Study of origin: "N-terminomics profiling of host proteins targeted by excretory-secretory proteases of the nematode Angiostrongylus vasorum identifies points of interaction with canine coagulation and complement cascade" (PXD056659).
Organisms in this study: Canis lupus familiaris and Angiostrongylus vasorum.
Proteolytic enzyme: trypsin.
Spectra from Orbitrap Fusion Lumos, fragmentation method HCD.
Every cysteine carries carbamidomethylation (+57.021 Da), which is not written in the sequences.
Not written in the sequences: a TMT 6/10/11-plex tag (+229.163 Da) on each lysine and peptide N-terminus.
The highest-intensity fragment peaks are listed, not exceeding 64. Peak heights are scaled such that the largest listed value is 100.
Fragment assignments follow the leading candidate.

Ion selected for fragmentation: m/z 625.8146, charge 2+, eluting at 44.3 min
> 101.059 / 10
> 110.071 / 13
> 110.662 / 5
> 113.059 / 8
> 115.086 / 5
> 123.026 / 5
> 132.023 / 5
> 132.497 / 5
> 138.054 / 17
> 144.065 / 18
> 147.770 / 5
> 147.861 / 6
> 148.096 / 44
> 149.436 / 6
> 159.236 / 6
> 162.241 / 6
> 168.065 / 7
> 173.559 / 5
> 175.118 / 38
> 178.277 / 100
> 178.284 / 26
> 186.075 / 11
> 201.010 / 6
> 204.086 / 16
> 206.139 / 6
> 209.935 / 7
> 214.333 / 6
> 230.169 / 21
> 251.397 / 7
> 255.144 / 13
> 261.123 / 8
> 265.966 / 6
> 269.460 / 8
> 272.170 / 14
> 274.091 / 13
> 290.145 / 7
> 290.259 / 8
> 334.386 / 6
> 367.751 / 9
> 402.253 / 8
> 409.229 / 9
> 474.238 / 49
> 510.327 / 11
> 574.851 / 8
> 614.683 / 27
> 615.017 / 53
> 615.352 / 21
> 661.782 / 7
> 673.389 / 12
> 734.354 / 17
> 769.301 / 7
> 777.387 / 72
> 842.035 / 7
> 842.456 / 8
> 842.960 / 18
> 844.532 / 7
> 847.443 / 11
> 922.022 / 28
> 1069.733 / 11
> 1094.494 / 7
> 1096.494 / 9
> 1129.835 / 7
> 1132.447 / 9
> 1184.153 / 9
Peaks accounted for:
175.118	y1
230.169	tag ion
290.145	y2
474.238	b2
734.354	b4
777.387	y6
847.443	b5
Best hit: EDPYLNDR (almost certain)
Mods: only the fixed ones | Molecular formula: C51[13C]4H84N13[15N]O19 | Monoisotopic mass: 1249.6142 Da | Bonds covered: 5 of 7 | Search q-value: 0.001 | Neutral mass: 1249.615 Da | Order taken from the database: E1-D2, P3-Y4